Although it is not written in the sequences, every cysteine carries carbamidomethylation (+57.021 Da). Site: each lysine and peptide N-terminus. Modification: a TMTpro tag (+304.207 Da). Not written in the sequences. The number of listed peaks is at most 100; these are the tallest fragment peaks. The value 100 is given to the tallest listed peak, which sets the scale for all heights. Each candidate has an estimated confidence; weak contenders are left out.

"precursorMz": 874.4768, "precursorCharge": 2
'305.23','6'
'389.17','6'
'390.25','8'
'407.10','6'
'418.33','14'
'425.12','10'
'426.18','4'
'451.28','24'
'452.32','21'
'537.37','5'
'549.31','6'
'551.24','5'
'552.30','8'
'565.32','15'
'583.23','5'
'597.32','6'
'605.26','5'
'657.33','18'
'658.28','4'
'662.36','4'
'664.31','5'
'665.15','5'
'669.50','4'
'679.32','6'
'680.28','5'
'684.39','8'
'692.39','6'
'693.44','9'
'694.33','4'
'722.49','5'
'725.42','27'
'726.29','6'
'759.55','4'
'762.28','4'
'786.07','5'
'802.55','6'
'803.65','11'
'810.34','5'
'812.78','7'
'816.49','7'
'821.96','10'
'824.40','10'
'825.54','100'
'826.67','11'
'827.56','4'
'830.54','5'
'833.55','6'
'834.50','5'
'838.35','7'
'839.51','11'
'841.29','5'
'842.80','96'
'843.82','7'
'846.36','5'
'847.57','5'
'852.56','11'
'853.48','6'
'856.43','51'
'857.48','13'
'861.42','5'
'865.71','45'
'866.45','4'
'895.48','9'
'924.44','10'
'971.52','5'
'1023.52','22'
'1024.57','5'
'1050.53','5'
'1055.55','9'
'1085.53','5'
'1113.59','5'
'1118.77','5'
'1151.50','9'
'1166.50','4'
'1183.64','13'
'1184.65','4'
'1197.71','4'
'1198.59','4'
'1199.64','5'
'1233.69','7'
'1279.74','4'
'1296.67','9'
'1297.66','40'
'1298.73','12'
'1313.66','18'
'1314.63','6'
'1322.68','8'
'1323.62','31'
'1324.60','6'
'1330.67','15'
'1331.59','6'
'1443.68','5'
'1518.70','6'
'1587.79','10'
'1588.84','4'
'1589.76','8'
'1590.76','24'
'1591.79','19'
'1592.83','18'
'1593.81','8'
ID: LFQCAVCNK - 0.99
Elemental formula: C64[13C]14H128N16[15N]4O20S2
Theoretical neutral mass: 1746.9406 Da
Precursor neutral mass: 1746.939 Da
Peak identities: y1 451.28; y3 725.42; y4 824.40; y5 895.48; y6 1055.55; y8 1330.67; b1 418.33; b3 693.44; b4 853.48; b5 924.44; b6 1023.52; b8 1297.66; y8-NH3 1313.66; a1 390.25; a2 537.37; y2 or b2 565.32; y7 or b7 1183.64; precursor-H2O 2+ 865.71; b3 isotope 694.33; y3 isotope 726.29; b6 isotope 1024.57; b8 isotope 1298.73; y8-NH3 isotope 1314.63; y8 isotope 1331.59

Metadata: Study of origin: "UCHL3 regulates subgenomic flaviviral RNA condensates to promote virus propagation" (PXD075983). Species of origin: Homo sapiens. Conditions of this sample: strain: HEK293; material: streptavidin pulldown of cell lysate; extract: biotinylated proteins (BASU proximity labelling, streptavidin enrichment); mixed conditions: ZIKV sfRNA-BoxB or control RNA motif, Zika virus or mock infection. Cleaved with trypsin. Mass spectrometer: Q Exactive HF. Fragmentation method: CID. MS2 resolution: low (0.5 m/z tolerance).